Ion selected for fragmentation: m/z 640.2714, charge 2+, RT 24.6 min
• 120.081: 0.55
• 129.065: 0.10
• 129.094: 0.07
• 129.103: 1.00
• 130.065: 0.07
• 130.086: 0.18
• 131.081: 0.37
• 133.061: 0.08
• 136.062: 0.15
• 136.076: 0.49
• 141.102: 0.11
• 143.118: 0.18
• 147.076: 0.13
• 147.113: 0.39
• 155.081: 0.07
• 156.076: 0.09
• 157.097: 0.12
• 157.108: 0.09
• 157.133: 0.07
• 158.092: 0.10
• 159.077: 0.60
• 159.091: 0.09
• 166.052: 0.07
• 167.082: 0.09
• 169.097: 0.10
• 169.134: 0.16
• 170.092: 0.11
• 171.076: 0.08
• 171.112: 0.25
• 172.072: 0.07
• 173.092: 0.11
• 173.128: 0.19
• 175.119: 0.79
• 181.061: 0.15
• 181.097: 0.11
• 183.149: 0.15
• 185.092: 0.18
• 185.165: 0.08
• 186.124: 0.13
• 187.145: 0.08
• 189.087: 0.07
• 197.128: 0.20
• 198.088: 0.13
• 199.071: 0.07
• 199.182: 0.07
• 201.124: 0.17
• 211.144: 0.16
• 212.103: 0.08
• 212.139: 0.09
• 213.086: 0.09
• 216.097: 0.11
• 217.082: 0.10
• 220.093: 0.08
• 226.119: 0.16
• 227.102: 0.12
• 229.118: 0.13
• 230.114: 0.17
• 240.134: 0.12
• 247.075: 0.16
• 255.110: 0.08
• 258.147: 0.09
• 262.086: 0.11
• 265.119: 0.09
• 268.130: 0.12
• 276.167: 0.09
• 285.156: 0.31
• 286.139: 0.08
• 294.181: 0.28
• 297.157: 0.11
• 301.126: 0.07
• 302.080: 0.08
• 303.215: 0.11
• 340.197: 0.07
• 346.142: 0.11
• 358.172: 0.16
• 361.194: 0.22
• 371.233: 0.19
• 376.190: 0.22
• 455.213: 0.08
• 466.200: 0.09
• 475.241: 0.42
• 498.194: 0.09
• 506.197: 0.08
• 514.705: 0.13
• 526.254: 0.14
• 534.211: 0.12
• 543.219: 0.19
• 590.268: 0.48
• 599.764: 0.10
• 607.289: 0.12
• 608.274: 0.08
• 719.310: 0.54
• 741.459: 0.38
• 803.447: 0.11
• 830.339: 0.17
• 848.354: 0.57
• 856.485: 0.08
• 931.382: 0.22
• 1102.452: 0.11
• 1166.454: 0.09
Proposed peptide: LGNM(+15.99)EEDNWR
Conf.: 99%
Modifications: oxidation on M4; Elemental formula: C52H78N16O20S; Calculated monoisotopic mass: 1278.5299 Da; Error: -1.3 ppm; Bond coverage: 9 of 9; Source protein: Succinate dehydrogenase [ubiquinone] flavoprotein subunit, mitochondrial (Sdha, Q8K2B3); Observed mass: 1278.528 Da; Cleavage: one end was not made by the enzyme; Order taken from the database: none
Annotation:
- a2, 143.118
- y1-18, 157.108
- y1-17, 158.092
- imm W, 159.091
- b2, 171.112
- y1, 175.119
- b3-17, 268.130
- b3, 285.156
- y2, 361.194
- y7-64^2, 466.200
- y3, 475.241
- y7^2, 498.194
- b5-18, 543.219
- y4, 590.268
- parent-64^2, 608.274
- y5, 719.310
- y6-18, 830.339
- y6, 848.354
- y9-64, 1102.452
- y9, 1166.454

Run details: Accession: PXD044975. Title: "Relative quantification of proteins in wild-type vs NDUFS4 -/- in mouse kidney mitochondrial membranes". Biological source: Mus musculus. The study examines how loss of complex I subunit NDUFS4, in a mouse model of Leigh syndrome, affects complex I structure, assembly and function. This dataset gives label-free relative quantification of proteins in kidney mitochondrial membranes from wild-type and ndufs4 knockout littermates, with repeated injections of one sample per genotype. Experimental condition: material: kidney mitochondrial membranes; genotype: wild type; health: healthy; time: age 4-5 weeks. The sample was digested using trypsin. MS/MS on Q Exactive HF, fragmentation by HCD.